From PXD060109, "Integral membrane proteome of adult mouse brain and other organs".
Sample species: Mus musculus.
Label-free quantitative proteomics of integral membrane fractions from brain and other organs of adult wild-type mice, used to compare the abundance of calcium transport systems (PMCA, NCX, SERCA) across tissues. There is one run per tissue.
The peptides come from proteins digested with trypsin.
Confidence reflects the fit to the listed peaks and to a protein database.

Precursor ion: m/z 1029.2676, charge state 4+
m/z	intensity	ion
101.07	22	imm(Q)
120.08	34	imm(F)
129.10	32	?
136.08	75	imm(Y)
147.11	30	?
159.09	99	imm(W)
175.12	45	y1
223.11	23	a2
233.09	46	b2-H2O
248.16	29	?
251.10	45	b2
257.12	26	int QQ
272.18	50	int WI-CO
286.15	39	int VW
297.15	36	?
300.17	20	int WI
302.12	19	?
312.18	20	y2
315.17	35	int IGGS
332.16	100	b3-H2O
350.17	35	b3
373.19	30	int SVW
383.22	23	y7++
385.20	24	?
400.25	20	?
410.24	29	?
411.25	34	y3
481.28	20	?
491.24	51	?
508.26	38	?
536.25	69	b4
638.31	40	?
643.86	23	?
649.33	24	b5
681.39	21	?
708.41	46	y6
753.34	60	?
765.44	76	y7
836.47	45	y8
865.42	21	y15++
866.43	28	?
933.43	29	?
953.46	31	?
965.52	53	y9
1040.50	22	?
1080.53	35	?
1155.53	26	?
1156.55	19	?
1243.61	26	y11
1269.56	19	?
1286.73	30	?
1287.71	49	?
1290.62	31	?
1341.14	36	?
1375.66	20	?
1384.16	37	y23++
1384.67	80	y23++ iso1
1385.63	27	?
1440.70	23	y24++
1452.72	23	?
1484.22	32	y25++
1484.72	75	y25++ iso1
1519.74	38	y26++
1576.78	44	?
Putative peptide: YSVWIGGSILASLSTFQQM[Oxidation]WITKQEYDEAGPSIVHR 99%
Calculated mass: 4113.0306 Da; Explained intensity: 61%; Cleavages seen: 17 of 35; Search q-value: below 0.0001; Source protein: Actin, alpha skeletal muscle (Acta1, P68134); Location: 339-374; Taxon: Mus musculus; Order not fixed by the main ion series: Y1-S2, G6-L10, S14-I21, T22-E25, Y26-D27, P31-I33